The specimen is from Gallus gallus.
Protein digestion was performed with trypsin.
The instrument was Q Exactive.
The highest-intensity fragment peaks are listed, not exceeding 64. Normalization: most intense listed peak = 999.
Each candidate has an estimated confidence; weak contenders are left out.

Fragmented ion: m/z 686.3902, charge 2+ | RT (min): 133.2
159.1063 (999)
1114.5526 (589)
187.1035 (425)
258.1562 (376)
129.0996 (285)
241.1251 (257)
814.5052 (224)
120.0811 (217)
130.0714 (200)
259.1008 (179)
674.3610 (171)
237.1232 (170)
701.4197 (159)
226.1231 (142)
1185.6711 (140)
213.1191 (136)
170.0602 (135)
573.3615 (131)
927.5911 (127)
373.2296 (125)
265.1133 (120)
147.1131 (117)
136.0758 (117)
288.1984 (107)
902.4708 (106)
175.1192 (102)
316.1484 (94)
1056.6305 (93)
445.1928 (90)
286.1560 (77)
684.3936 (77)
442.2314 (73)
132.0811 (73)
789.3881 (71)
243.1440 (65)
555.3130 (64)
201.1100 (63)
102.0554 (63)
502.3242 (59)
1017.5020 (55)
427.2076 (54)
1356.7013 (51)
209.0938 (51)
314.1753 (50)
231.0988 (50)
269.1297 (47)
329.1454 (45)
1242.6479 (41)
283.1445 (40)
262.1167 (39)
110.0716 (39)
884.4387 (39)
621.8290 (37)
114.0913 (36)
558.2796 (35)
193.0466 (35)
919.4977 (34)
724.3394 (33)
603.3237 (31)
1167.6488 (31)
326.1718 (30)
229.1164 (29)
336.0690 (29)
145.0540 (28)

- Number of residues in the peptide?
  12 residues long.

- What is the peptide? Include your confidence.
  SVEELLQAEILK
Assignment confidence: confident

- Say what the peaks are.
  814.5052 = y7 | 701.4197 = y6 | 1185.6711 = y10 | 573.3615 = y5 | 927.5911 = y8 | 147.1131 = y1 | 316.1484 = b3 | 1056.6305 = y9 | 445.1928 = b4 | 684.3936 = y6-NH3 | 102.0554 = immonium E | 502.3242 = y4 | 558.2796 = b5
Probable second peptide in the scan: WVTYFNKPDIDAWELR [z=3] - 175.1192 = y1 | 286.1560 = b2 | 603.3237 = y4 | 674.3610 = y5 | 789.3881 = y6 | 902.4708 = y7 | 1017.5020 = y8 | 1114.5526 = y9 | 1242.6479 = y10 | 1356.7013 = y11